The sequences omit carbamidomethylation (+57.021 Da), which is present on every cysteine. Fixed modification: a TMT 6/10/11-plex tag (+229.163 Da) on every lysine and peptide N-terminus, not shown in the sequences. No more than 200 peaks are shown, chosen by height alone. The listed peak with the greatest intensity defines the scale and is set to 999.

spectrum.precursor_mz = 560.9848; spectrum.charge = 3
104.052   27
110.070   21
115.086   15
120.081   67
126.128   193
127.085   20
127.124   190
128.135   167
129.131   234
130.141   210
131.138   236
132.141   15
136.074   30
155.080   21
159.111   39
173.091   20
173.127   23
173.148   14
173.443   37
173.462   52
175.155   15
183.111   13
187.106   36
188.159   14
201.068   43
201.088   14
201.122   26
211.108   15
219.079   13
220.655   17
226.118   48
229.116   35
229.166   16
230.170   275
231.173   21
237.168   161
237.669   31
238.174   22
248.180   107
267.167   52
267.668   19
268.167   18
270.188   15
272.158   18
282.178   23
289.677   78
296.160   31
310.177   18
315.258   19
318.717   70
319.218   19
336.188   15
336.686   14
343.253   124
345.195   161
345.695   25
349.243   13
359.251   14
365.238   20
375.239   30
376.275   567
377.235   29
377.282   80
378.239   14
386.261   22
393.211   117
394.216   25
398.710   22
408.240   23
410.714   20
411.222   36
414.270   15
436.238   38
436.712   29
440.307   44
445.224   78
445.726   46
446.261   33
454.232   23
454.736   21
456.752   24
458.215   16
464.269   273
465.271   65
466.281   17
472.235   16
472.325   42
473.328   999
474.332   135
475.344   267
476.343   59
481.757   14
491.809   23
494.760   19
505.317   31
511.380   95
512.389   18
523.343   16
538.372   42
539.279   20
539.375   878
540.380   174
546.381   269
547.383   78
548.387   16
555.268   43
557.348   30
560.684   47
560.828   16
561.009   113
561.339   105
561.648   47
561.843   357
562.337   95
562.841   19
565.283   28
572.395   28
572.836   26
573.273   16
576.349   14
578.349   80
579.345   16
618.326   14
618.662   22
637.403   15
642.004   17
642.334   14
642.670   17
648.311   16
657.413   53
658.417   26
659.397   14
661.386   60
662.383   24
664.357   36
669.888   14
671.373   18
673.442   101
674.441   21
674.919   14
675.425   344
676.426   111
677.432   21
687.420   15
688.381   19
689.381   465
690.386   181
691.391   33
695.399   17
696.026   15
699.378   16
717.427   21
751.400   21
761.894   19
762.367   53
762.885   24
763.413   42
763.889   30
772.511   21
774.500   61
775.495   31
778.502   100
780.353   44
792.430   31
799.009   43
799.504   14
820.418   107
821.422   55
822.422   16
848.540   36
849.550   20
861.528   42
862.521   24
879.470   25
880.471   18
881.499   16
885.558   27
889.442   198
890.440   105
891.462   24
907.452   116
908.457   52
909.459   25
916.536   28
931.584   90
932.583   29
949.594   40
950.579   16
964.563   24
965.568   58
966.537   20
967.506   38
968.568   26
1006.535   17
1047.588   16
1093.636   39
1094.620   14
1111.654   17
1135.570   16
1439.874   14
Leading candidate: FSPQMSVEAVK, probability 99%
PTMs: only the fixed ones | Theoretical neutral mass: 1679.9322 Da | Precursor error: +0.2 ppm | Bond coverage: 9 of 10 | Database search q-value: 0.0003 | Observed mass: 1679.933 Da | Residues the ladder does not order: P3-Q4
Peaks accounted for: y1 376.275, b4 689.381, y4 675.425, cleaved tag 230.170, b2 464.269, y3 546.381, y2 475.344, reporter ion 131.138, reporter ion 129.131, reporter ion 130.141, b6-H2O 889.442, reporter ion 126.128, reporter ion 127.124, b4 isotope 690.386, reporter ion 128.135, b6 907.452, y4 isotope 676.426, b5 820.418, b6-H2O isotope 890.440, y1 isotope 377.282, y3 isotope 547.383, imm(F) 120.081, b2 isotope 465.271, y5 774.500, a4 661.386, y2 isotope 476.343, b5 isotope 821.422, y4-H2O 657.413, b6 isotope 908.457, y6 861.528, b4 2nd isotope 691.391, b2-H2O 446.261, a5 792.430, b1 377.235, imm(M) 104.052, y4-H2O isotope 658.417, b6 2nd isotope 909.459, a4 isotope 662.383, y4 2nd isotope 677.432, cleaved tag isotope 231.173, b4-H2O 671.373, b5 2nd isotope 822.422, b8 1135.570, y3 2nd isotope 548.387, reporter ion isotope 132.141, y1-NH3 359.251, b1 isotope 378.239, a1 349.243

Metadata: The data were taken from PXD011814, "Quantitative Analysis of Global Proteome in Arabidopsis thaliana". The sample derives from Arabidopsis thaliana. Experimental condition: material: seedling. Peptides were generated by digestion with trypsin. Mass spectrometer: Q Exactive. Fragmentation method: HCD.